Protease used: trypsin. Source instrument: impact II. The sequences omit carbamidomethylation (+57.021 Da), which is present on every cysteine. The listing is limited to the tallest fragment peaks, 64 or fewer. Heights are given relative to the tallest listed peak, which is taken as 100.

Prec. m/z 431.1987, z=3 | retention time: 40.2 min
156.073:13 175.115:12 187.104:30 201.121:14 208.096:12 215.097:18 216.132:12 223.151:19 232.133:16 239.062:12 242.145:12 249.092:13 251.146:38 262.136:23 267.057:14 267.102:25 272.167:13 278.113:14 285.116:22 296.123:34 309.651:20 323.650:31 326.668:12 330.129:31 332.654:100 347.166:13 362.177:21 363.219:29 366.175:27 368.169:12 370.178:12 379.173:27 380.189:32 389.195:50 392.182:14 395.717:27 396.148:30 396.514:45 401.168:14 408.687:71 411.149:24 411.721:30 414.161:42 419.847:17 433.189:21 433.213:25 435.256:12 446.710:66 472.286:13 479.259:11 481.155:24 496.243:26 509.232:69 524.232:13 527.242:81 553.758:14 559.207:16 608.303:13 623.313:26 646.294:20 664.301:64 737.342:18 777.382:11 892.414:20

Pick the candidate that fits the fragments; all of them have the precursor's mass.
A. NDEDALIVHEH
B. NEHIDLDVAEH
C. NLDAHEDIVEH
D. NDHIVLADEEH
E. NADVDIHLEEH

Pick E, NADVDIHLEEH. Matched b and y ions: 1 for A, 1 for B, 1 for C, 2 for D and 11 for E.

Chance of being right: 99%
What each peak is: 156.073 [y1]; 267.102 [y2-H2O]; 285.116 [y2]; 323.650 [y5-H2O++]; 330.129 [int(DVD)]; 332.654 [y5++]; 366.175 [int(DIH)]; 380.189 [y6-H2O++]; 389.195 [y6++]; 396.148 [y3-H2O]; 414.161 [y3]; 446.710 [y7++]; 479.259 [int(DIHL)]; 496.243 [y8++]; 509.232 [y4-H2O]; 527.242 [y4]; 553.758 [y9++]; 646.294 [y5-H2O]; 664.301 [y5]; 777.382 [y6]; 892.414 [y7]